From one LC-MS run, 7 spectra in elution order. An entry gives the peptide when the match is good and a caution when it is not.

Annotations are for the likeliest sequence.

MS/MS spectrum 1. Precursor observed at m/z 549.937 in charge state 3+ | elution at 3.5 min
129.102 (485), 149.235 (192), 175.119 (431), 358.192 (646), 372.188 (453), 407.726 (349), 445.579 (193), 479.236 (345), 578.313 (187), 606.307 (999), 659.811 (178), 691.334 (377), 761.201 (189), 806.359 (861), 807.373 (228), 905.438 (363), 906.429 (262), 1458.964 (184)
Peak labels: 175.12 [y1], 691.33 [y7], 806.36 [y8], 905.44 [y9], 606.31 [b6], 372.19 [b7++], 479.24 [b9++], 578.31 [a6]
Putative IDs:
1. GSRPAHHVDASGSVDR 90%
Modified residues: none | Elemental formula: C66H106N26O24 | Monoisotopic mass: 1646.7873 Da | Bond coverage: 5 of 15 | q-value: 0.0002 | Protein match: 40S ribosomal protein S19 (ASPBRDRAFT_129408, A0A1L9UFX8) | Organism: Aspergillus brasiliensis

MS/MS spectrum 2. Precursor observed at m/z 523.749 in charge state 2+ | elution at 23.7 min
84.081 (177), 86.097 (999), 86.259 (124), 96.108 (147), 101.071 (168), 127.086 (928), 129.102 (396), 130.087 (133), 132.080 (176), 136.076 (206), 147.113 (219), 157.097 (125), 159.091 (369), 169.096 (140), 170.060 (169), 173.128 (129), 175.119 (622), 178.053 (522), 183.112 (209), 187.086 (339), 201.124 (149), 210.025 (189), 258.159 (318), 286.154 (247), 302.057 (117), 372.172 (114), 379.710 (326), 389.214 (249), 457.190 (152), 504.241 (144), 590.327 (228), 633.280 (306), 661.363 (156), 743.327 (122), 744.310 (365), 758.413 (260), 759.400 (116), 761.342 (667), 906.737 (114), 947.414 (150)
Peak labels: 175.12 [y1], 389.21 [y3], 504.24 [y4], 633.28 [y5], 761.34 [y6], 947.41 [y7], 286.15 [b2], 743.33 [y6-H2O], 744.31 [y6-NH3], 372.17 [y6-H2O++], 258.16 [a2], 101.07 [Q immonium], 159.09 [W immonium]
Putative IDs:
1. VWQEDVDR 99%
Modified residues: none | Elemental formula: C45H67N13O16 | Monoisotopic mass: 1045.4829 Da | Bond coverage: 6 of 7 | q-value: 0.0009 | Protein match: Pyruvate kinase (ASPBRDRAFT_29814, A0A1L9UMT3) | Organism: Aspergillus brasiliensis

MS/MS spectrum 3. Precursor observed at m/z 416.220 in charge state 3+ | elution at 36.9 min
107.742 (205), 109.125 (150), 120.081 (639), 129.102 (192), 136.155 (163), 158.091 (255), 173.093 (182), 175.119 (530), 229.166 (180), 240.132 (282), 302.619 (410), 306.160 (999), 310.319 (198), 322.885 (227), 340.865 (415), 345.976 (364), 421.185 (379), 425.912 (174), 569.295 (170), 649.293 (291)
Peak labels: 175.12 [y1], 306.16 [y2], 421.19 [y3], 649.29 [y5], 158.09 [y1-NH3], 240.13 [b2-H2O]
Putative IDs:
1. EKNILEVDMR 90%
Modified residues: none | Elemental formula: C52H91N15O18S | Monoisotopic mass: 1245.6387 Da | Bond coverage: 4 of 9 | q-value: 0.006 | Protein match: Hyaluronan/mRNA-binding protein domain-containing protein (ASPBRDRAFT_51804, A0A1L9UWQ5) | Organism: Aspergillus brasiliensis

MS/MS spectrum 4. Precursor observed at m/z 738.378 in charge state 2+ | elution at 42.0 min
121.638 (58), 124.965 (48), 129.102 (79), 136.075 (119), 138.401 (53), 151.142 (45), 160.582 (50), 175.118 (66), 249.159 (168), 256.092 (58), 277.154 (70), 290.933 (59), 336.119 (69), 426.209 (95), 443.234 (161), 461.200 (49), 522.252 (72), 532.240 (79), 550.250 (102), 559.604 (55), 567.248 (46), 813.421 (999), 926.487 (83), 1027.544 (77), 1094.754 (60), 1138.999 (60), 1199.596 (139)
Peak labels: 175.12 [y1], 443.23 [y4], 813.42 [y8], 1027.54 [y10], 1199.60 [y12], 277.15 [b2], 550.25 [b5], 426.21 [y4-NH3], 532.24 [b5-H2O], 249.16 [a2], 522.25 [a5], 336.12 [YGD internal], 136.08 [Y immonium]
Putative IDs:
1. IYGDTIPSSVPGNR 90%
Modified residues: none | Elemental formula: C64H102N18O22 | Monoisotopic mass: 1474.7416 Da | Bond coverage: 6 of 13 | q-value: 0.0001 | Protein match: Succinate-semialdehyde dehydrogenase (ASPBRDRAFT_44171, A0A1L9UHW1) | Organism: Aspergillus brasiliensis

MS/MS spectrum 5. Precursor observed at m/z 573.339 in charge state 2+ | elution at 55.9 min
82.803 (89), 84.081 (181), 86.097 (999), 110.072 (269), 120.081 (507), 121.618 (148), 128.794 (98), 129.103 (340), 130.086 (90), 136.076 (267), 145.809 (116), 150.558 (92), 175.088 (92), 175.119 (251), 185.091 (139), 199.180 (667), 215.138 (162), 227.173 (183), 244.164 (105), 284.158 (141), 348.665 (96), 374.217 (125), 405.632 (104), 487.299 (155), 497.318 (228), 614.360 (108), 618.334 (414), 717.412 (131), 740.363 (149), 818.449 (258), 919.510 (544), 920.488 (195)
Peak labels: 175.12 [y1], 374.22 [y4], 487.30 [y5], 618.33 [y6], 717.41 [y7], 818.45 [y8], 919.51 [y9], 227.17 [b2], 199.18 [a2], 215.14 [LT internal], 86.10 [L/I immonium]
Putative IDs:
1. LLTTVMLAAGR 99%
Modified residues: none | Elemental formula: C50H92N14O14S | Monoisotopic mass: 1144.6638 Da | Bond coverage: 7 of 10 | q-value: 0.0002 | Protein match: Short-chain dehydrogenase (ASPBRDRAFT_163630, A0A1L9U3Z2) | Organism: Aspergillus brasiliensis

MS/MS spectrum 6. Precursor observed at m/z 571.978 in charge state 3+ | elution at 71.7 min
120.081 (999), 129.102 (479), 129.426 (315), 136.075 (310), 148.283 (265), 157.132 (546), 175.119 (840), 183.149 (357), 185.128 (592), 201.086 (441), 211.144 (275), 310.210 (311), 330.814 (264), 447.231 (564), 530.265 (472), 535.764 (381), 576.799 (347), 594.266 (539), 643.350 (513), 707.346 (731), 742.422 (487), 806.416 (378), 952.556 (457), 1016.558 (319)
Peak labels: 175.12 [y1], 447.23 [y4], 594.27 [y5], 707.35 [y6], 806.42 [y7], 1016.56 [y9], 185.13 [b2], 530.27 [y5-CH4SO], 643.35 [y6-CH4SO], 742.42 [y7-CH4SO], 952.56 [y9-CH4SO], 157.13 [a2], 183.15 [PI-CO internal], 201.09 [EA internal], 211.14 [PI internal], 310.21 [PIV internal]
Putative IDs:
1. ALEAELAPIVIM[Oxidation]ASNR 90%
Modified residues: oxidation on M12 | Elemental formula: C74H128N20O24S | Monoisotopic mass: 1712.9131 Da | Bond coverage: 7 of 15 | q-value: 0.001 | Protein match: RuvB-like helicase (ASPBRDRAFT_193598, A0A1L9UTQ0) | Organism: Aspergillus brasiliensis

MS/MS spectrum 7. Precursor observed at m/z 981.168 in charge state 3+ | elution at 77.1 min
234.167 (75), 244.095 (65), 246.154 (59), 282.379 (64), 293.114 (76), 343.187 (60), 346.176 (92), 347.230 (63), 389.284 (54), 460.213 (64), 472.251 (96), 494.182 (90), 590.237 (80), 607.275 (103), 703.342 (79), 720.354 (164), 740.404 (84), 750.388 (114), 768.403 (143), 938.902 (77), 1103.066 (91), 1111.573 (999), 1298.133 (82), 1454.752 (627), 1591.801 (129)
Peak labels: 246.15 [y2], 472.25 [y4], 1454.75 [y14], 1591.80 [y15], 1111.57 [y21++], 607.28 [b5], 720.35 [b6], 1103.07 [y21-NH3++], 346.18 [b3-H2O], 590.24 [b5-NH3], 293.11 [YE internal]
Putative IDs:
1. LSYENIPTVVFSHPEVGTVGLTEPEAR 60%

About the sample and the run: The biological source of the sample is Aspergillus brasiliensis CBS 101740. Conditions of this sample: strain: CBS 101740; material: conidia; treatment: pulsed light; dose: 1.24 J/cm2. Peptides were generated by digestion with trypsin. The measurements were made on Q Exactive HF.